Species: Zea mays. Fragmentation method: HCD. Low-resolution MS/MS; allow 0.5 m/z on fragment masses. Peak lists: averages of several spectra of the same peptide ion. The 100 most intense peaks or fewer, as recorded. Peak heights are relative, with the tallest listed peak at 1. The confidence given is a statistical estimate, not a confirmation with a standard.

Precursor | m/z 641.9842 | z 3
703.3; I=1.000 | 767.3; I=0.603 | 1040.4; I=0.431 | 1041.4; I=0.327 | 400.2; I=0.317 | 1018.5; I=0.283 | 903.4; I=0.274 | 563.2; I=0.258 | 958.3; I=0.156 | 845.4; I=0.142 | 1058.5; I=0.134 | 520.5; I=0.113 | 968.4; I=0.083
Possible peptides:
1. DQYNHSVLTVM(ox)GYKPR | 0.90
Mods: oxidation on M11
Chemical formula: C84H130N24O26S
Bond coverage: 4 of 15
Residues whose order the peaks leave open: D1-T9, M11-G12, K14-R16
Matched peaks:
767.3 → y6
1040.4 → b9-H2O
1041.4 → b9-H2O M+1
400.2 → y3
563.2 → y4
1058.5 → b9